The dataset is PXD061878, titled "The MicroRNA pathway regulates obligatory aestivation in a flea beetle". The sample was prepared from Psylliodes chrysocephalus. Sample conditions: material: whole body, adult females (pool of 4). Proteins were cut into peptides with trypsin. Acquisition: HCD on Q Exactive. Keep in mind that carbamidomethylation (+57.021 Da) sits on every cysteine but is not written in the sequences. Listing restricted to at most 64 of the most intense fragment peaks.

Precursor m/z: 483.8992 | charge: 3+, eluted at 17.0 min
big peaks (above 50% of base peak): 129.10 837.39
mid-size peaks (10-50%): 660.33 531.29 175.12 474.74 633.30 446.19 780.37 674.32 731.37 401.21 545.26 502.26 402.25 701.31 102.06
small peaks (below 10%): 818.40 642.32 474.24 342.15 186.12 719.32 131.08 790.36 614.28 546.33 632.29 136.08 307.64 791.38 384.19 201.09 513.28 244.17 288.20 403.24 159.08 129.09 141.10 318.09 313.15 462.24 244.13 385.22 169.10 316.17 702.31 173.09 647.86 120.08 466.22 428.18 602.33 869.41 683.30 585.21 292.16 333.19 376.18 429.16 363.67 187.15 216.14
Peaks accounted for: 175.12 is y1 +R | 288.20 is y2 +L | 402.25 is y3 +N | 531.29 is y4 +E | 660.33 is y5 +E | 731.37 is y6 +A | 818.40 is y7 +S | 244.13 is b2 +KD | 446.19 is b4 +SD | 545.26 is b5 +V | 632.29 is b6 +S | 719.32 is b7 +S | 790.36 is b8 +A | 385.22 is y3-NH3 | 513.28 is y4-H2O | 642.32 is y5-H2O | 313.15 is b3-H2O | 428.18 is b4-H2O | 429.16 is b4-NH3 | 614.28 is b6-H2O | 307.64 is b6-H2O 2+ | 701.31 is b7-H2O | 216.14 is a2 | 318.09 is DSD internal | 102.06 is immonium E
Possible identities:
* KDSDVSSAEENLR | secure, 99%
Mass error: +1.0 ppm
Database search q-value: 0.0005
Protein's organism: Psylliodes chrysocephalus
Measured neutral mass: 1448.676 Da
Cleavage: one end was not made by the enzyme